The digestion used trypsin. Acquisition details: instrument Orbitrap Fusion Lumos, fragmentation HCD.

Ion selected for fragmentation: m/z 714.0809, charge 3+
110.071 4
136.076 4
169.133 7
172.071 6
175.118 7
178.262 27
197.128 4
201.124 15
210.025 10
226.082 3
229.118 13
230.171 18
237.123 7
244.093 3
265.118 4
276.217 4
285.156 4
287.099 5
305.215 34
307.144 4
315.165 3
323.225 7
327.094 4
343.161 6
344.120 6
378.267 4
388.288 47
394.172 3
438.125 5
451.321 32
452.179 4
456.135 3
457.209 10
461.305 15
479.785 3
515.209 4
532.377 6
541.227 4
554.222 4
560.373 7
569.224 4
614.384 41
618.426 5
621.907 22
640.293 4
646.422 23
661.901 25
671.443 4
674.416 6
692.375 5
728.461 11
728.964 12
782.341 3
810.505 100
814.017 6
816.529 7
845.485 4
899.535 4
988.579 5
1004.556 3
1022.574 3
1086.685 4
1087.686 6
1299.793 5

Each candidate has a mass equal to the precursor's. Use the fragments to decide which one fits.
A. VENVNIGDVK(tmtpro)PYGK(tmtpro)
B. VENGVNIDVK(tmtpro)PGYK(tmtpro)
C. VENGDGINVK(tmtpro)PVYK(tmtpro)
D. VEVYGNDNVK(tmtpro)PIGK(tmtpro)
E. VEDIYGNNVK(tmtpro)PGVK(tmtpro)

C, namely VENGDGINVK(tmtpro)PVYK(tmtpro). Match counts for b and y ions: 4 for A, 5 for B, 10 for C, 2 for D and 3 for E.

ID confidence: 90%
Next best: VENGDGLNVK(tmtpro)PVYK(tmtpro)	10%
Annotated peaks (first sequence):
136.076 → immonium Y
201.124 → a2
229.118 → b2
285.156 → int. GIN
287.099 → int. NGD
305.215 → tag ion
315.165 → a3
343.161 → b3
344.120 → int. NGDG
451.321 → y1
515.209 → b5
554.222 → b6-18
614.384 → y2
621.907 → y5^2
646.422 → int. NVK(tmtpro)
671.443 → y6^2
728.461 → y7^2
728.964 → y7^2 iso1
810.505 → y4
899.535 → y11^2